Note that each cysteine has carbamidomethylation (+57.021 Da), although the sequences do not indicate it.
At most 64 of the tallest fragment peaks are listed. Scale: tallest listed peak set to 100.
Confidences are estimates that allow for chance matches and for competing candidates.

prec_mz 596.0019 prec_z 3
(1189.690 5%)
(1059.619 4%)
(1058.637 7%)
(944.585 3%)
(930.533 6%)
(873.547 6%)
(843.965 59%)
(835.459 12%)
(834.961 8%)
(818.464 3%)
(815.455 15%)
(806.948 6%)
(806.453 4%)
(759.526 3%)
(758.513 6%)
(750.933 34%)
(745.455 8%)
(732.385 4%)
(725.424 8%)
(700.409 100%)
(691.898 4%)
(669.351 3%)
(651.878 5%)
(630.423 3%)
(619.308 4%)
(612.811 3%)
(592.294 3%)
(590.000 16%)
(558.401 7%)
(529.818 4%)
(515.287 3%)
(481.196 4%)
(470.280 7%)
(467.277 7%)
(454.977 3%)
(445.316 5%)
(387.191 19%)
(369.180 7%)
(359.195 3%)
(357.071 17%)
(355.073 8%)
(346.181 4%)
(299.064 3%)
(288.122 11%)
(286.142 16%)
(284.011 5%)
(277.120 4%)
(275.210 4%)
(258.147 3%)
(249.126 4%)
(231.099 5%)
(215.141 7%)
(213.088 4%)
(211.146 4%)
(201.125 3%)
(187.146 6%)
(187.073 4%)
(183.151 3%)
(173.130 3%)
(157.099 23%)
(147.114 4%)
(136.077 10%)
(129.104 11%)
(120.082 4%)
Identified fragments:
147.11,y1+
275.21,y2+
445.32,y4+
558.40,y5+
758.51,y7+
873.55,y8+
944.59,y9+
1058.64,y10+
529.82,y10++
651.88,y12++
700.41,y13++
750.93,y14++
815.46,y15++
843.97,y16++
157.10,b2+
286.14,b3+
387.19,b4+
691.90,y13-NH3++
806.45,y15-H2O++
806.95,y15-NH3++
834.96,y16-H2O++
835.46,y16-NH3++
369.18,b4-H2O+
129.10,a2+
258.15,a3+
359.20,a4+
590.00,p-H2O+++
173.13,int. SI-CO
183.15,int. PL-CO
187.07,int. GE
201.13,int. SI
211.15,int. PL
213.09,int. ET-H2O
231.10,int. ET
288.12,int. GET
Potential peptides: {"VGETPLMNADSILAVKK": "high"}
Mods: none | Chemical formula: C78H136N20O25S | Calculated monoisotopic mass: 1784.9706 Da | Share of listed intensity explained: 74% | Source protein: Interferon alpha-1/13 (IFNA1, P01562) | Location: 129-145 | Organism: Homo sapiens | Observed mass: 1784.984 Da

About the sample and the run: This sample is of Homo sapiens origin. Proteolysis was carried out with trypsin. The method of fragmentation was HCD.